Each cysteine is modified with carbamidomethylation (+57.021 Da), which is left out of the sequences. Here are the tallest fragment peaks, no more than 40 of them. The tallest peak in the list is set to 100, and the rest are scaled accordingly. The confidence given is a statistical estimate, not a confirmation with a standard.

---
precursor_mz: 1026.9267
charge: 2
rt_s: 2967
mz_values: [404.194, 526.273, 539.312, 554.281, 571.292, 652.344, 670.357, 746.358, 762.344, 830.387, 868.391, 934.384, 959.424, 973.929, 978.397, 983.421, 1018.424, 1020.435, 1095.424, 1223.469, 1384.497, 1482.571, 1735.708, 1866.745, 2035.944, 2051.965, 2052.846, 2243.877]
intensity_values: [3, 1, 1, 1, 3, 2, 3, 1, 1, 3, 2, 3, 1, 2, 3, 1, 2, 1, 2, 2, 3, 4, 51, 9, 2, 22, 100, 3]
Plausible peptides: {"VSMPGVVCEDGCSGDVCPK": 0.90}
Mods: only the fixed ones
Calculated monoisotopic mass: 2051.8421 Da
Error: -1.6 ppm
Matched intensity: 79%
Cleavages seen: 8 of 18
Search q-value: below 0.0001
Protein match: IgGFc-binding protein (LOC106570118, A0A1S3M320)
Protein positions: 985-1003
Neutral mass: 2051.839 Da
Residues the ladder does not order: V1-S2, P4-V6, D10-C12, S13-V16, C17-K19
Peaks accounted for: 2052.846 -> p | 1735.708 -> y16 | 1866.745 -> y17 | 1482.571 -> y13 | 571.292 -> b6 | 670.357 -> b7 | 404.194 -> y3 | 830.387 -> b8 | 1018.424 -> p-NH3++ | 1223.469 -> y11 | 652.344 -> b7-H2O | 762.344 -> y7 | 959.424 -> b9

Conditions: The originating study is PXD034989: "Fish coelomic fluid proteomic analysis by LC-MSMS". For digestion, trypsin was used. Spectra from timsTOF Pro.